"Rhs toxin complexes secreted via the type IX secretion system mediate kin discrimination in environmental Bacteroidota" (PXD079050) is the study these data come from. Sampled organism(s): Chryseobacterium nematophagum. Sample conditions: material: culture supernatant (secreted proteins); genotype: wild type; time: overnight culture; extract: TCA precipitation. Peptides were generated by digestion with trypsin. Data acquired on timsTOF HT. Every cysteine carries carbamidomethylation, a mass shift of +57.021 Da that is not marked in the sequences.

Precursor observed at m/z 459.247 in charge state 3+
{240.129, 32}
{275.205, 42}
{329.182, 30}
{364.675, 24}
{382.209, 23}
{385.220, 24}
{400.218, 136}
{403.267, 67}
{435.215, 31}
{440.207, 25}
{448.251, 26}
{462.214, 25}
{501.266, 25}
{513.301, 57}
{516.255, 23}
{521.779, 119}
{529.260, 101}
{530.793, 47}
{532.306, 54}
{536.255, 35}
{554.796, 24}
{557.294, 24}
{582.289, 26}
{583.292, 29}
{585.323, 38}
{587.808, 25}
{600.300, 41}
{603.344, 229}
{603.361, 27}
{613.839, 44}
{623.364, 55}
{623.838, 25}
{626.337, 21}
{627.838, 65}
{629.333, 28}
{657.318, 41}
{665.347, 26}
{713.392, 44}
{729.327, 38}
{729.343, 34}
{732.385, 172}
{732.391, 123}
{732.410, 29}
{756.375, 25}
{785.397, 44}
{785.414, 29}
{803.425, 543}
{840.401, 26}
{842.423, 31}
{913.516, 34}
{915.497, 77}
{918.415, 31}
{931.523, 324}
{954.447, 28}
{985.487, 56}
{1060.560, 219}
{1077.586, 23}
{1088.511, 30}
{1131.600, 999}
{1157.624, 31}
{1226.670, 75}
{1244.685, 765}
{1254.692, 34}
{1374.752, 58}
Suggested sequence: MLAEKAEAEQKK (99%)
Elemental formula: C58H102N16O20S
Matched intensity: 70%
Bonds covered: 10 of 11
Neutral mass: 1374.719 Da
Order not fixed by the main ion series: none
Matched peaks:
{240.129, 32} ?
{275.205, 42} y2
{329.182, 30} internal-AEK
{364.675, 24} ?
{382.209, 23} ?
{385.220, 24} ?
{400.218, 136} internal-AEKA
{403.267, 67} y3
{435.215, 31} ?
{440.207, 25} ?
{448.251, 26} ?
{462.214, 25} ?
{501.266, 25} ?
{513.301, 57} ?
{516.255, 23} ?
{521.779, 119} y9-H2O++
{529.260, 101} ?
{530.793, 47} y9++
{532.306, 54} y4
{536.255, 35} ?
{554.796, 24} ?
{557.294, 24} y10-H2O++
{582.289, 26} ?
{583.292, 29} ?
{585.323, 38} ?
{587.808, 25} ?
{600.300, 41} ?
{603.344, 229} y5
{603.361, 27} ?
{613.839, 44} y11-H2O++
{623.364, 55} ?
{623.838, 25} ?
{626.337, 21} b6-H2O
{627.838, 65} ?
{629.333, 28} ?
{657.318, 41} ?
{665.347, 26} ?
{713.392, 44} ?
{729.327, 38} ?
{729.343, 34} ?
{732.385, 172} ?
{732.391, 123} y6
{732.410, 29} ?
{756.375, 25} ?
{785.397, 44} ?
{785.414, 29} y7-H2O
{803.425, 543} y7
{840.401, 26} ?
{842.423, 31} ?
{913.516, 34} y8-H2O
{915.497, 77} ?
{918.415, 31} ?
{931.523, 324} y8
{954.447, 28} ?
{985.487, 56} ?
{1060.560, 219} y9
{1077.586, 23} ?
{1088.511, 30} ?
{1131.600, 999} y10
{1157.624, 31} ?
{1226.670, 75} y11-H2O
{1244.685, 765} y11
{1254.692, 34} ?
{1374.752, 58} ?